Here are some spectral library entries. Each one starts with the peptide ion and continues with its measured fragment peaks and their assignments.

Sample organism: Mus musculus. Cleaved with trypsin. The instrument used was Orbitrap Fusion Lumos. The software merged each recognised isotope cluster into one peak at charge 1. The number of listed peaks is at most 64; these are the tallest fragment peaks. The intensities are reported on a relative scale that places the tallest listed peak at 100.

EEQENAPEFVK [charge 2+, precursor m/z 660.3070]
129.102, 6 (y1-H2O) / 136.076, 23 / 147.113, 12 (y1) / 175.086, 3 / 175.118, 3 /
183.055, 3 / 183.149, 3 / 186.087, 8 / 187.144, 6 / 215.139, 3 /
226.077, 2 / 232.141, 5 / 241.082, 11 (b2-H2O) / 246.156, 3 / 246.181, 5 (y2) /
252.133, 3 / 258.108, 9 / 273.120, 3 / 369.140, 23 (b3-H2O) / 393.248, 4 (y3) /
465.751, 3 / 477.703, 3 / 490.792, 15 / 498.182, 3 (b4-H2O) / 499.286, 10 /
503.258, 8 / 531.770, 3 / 538.217, 4 / 539.758, 25 / 560.278, 79 /
582.265, 3 / 583.320, 2 / 619.345, 80 (y5) / 640.296, 4 / 643.331, 8 /
651.843, 38 / 652.335, 70 / 653.244, 27 / 665.301, 11 / 683.257, 19 (b6-H2O) /
690.380, 31 (y6) / 770.439, 17 / 804.426, 38 (y7) / 819.396, 3 / 822.412, 34 /
874.916, 3 / 878.900, 3 / 883.917, 29 / 923.502, 4 / 930.489, 12 /
933.466, 41 (y8) / 936.478, 9 / 980.578, 34 / 1000.502, 20 / 1007.516, 19 /
1008.491, 3 / 1029.432, 3 / 1043.514, 20 (y9-H2O) / 1061.526, 10 (y9) / 1078.509, 5 /
1094.522, 8 / 1157.494, 16 / 1265.626, 15 / 1319.714, 100
Estimated confidence: confident

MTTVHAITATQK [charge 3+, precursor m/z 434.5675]
110.071, 13 (imm(H)) / 120.081, 9 / 129.102, 16 (y1-H2O) / 130.086, 6 (y1-NH3) / 132.077, 4 /
136.076, 7 / 147.113, 10 (y1) / 148.057, 4 / 155.081, 20 / 160.079, 18 /
173.128, 5 / 175.119, 18 / 189.086, 6 / 203.102, 4 (int(TT)) / 205.100, 13 (a2) /
209.103, 5 (int(HA)) / 217.081, 8 / 233.095, 6 (b2) / 235.144, 11 / 249.097, 4 /
258.144, 4 (y2-NH3) / 263.139, 4 / 275.171, 5 (y2) / 288.202, 18 / 338.182, 7 (int(TVH)) /
376.218, 9 (y3) / 403.230, 5 / 419.158, 8 / 439.229, 7 (int(TTVH)) / 447.256, 5 (y4) /
451.265, 4 / 471.729, 4 / 473.281, 5 / 488.319, 4 / 510.266, 9 /
522.303, 17 / 548.303, 27 (y5) / 593.341, 9 / 594.343, 13 / 601.403, 5 /
623.348, 5 / 657.403, 4 / 661.387, 26 (y6) / 712.338, 13 / 714.424, 41 /
732.424, 45 (y7) / 755.334, 7 / 795.436, 5 / 825.455, 16 / 851.472, 7 (y8-H2O) /
869.481, 26 (y8) / 870.484, 31 / 968.550, 18 (y9) / 1069.598, 34 (y10) / 1108.608, 7 /
1134.623, 13 / 1152.631, 14 (y11-H2O) / 1170.644, 100 (y11) / 1180.631, 10 / 1230.604, 14 /
1237.453, 5 / 1283.458, 9 / 1284.560, 4 / 1301.468, 35
Estimated confidence: confident